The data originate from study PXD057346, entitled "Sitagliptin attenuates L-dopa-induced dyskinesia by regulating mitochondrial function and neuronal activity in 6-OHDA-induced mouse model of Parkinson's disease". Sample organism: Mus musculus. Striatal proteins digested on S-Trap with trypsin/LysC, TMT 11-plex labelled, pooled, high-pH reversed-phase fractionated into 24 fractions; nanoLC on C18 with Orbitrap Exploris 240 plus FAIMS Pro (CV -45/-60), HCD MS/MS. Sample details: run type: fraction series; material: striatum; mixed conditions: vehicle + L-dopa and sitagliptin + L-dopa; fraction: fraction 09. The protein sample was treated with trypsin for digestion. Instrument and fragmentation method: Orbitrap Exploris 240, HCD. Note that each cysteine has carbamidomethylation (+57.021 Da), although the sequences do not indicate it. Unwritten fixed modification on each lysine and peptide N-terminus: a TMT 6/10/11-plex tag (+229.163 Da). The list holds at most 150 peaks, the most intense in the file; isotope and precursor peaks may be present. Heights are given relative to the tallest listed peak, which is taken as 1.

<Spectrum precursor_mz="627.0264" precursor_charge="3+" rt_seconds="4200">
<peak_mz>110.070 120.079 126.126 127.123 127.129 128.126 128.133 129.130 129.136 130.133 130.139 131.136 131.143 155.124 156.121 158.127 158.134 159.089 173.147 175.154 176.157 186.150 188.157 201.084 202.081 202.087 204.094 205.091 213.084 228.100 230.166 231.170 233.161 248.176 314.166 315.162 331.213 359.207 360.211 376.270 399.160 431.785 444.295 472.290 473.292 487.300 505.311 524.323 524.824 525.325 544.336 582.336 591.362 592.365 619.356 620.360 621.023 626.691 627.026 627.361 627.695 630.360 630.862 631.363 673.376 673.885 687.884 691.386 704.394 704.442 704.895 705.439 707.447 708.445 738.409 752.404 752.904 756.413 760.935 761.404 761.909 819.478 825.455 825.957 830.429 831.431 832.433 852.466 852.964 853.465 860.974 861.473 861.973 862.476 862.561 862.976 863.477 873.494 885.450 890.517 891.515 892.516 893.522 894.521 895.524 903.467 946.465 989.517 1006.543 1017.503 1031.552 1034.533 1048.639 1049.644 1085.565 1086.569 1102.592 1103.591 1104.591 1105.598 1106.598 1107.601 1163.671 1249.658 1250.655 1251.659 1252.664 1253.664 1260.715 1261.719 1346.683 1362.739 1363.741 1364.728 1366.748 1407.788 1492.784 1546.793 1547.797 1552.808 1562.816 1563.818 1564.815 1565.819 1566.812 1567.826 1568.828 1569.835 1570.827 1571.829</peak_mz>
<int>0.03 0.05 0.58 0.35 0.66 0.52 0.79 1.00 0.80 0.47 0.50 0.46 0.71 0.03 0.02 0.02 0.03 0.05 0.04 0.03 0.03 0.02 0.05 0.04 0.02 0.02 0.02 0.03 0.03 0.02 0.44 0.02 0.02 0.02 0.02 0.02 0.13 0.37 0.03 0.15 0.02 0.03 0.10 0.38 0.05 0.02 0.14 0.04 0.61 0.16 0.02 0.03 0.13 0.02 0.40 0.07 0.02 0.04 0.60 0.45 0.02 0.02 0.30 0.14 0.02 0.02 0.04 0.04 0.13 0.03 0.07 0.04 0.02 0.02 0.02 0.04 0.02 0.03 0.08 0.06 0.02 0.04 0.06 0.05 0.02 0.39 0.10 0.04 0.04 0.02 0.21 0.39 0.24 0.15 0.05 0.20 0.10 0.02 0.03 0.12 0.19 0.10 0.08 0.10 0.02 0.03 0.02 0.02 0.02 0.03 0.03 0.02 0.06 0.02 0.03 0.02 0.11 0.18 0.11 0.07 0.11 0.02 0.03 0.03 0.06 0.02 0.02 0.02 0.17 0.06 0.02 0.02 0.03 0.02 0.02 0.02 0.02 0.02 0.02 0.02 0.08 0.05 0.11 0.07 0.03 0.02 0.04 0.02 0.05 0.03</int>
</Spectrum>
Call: ELFPDWKEK 0.99
Elemental formula: C81[13C]12H142N15[15N]3O22
Monoisotopic mass: 1878.0860 Da
Error: -15.2 ppm
Share of listed intensity explained: 74%
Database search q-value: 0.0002
Observed mass: 1878.057 Da
Order not fixed by the main ion series: none
Assigned peaks: 120.08 immonium F, 126.13 tag reporter, 127.12 tag reporter, 127.13 tag reporter, 128.13 tag reporter, 128.13 tag reporter, 129.13 tag reporter, 129.14 tag reporter, 130.13 tag reporter, 130.14 tag reporter, 131.14 tag reporter, 131.14 tag reporter, 159.09 immonium W, 213.08 PD internal, 230.17 whole tag, 231.17 whole tag 13C, 331.21 a1+, 359.21 b1+, 360.21 b1+ 13C, 376.27 y1+, 399.16 PDW internal, 431.79 y3++, 444.30 a2+, 472.29 b2+, 473.29 b2+ 13C, 487.30 y2-H2O+, 505.31 y2+, 524.82 y4++, 525.33 y4++ 13C, 544.34 WK internal, 582.34 y5++, 591.36 a3+, 592.37 a3+ 13C, 619.36 b3+, 620.36 b3+ 13C, 621.02 prec-H2O+++, 627.03 prec+++, 627.36 prec+++ 13C, 627.70 prec+++ 13C2, 630.86 y6++, 631.36 y6++ 13C, 673.38 WKE internal, 687.88 b7++, 704.39 y7++, 704.90 y7++ 13C, 752.40 b8++, 752.90 b8++ 13C, 756.41 PDWK internal, 760.94 y8++, 831.43 b5+, 832.43 b5+ 13C, 862.56 y3+, 885.45 PDWKE internal, 989.52 a6+, 1017.50 b6+, 1048.64 y4+, 1049.64 y4+ 13C, 1163.67 y5+, 1260.72 y6+, 1261.72 y6+ 13C, 1407.79 y7+